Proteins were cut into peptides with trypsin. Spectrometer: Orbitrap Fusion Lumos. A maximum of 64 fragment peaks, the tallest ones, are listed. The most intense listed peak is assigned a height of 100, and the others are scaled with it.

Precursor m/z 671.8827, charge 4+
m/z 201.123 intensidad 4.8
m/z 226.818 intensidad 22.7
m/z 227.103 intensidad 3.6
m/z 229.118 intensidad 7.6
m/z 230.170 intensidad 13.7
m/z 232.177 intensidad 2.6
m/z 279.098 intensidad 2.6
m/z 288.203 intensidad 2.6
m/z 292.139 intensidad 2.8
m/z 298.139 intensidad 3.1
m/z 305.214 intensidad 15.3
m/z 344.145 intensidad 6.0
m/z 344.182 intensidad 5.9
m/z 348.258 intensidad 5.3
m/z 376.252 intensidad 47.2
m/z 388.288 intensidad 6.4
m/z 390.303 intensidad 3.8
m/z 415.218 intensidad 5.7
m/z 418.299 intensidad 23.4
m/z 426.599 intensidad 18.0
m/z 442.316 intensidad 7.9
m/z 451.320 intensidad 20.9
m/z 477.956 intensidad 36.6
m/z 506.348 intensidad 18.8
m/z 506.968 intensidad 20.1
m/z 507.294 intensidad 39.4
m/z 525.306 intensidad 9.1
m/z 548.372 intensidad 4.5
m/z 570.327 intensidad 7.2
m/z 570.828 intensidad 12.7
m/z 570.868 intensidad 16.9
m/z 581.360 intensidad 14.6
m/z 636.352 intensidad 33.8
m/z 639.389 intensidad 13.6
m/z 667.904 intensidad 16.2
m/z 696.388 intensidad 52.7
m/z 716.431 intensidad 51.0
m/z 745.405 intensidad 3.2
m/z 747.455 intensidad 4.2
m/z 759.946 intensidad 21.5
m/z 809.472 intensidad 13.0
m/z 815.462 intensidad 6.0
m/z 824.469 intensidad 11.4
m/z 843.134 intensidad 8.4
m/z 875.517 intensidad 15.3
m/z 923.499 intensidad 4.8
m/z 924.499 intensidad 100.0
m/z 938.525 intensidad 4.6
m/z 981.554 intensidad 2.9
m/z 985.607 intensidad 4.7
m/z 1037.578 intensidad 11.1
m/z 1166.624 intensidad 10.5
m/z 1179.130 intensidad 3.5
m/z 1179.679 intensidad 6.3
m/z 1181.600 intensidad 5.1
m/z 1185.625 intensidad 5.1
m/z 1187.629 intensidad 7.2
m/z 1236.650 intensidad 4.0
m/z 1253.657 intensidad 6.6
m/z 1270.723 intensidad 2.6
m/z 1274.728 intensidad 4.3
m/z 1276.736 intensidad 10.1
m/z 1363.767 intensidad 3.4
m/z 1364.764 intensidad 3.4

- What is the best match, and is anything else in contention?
  (+304.21)-LYDLDIESPGHEQK(+304.21)K(+304.21), firm, 99%

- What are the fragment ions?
  y1 at 451.320, y2^2 at 442.316, y3^2 at 506.348, y4^2 at 570.868, y5^2 at 639.389, y5^3 at 426.599, y6^2 at 667.904, y7^2 at 716.431, y7^3 at 477.956, y8^2 at 759.946, y8^3 at 506.968, y9^2 at 824.469, y11^2 at 938.525, b1 at 418.299, b2 at 581.360, b3 at 696.388, b4 at 809.472, b5 at 924.499, b6 at 1037.578, b7 at 1166.624, b8 at 1253.657, b14^3 at 745.405, y9-H2O^2 at 815.462, a1 at 390.303, DL-CO internal at 201.123, DL internal at 229.118, YD internal at 279.098, PGH internal at 292.139, DLD internal at 344.145, whole tag at 305.214

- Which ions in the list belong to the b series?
  b1, b2, b3, b4, b5, b6, b7, b8 and b14.

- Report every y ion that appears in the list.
  y1, y2, y3, y4, y5, y6, y7, y8, y9 and y11.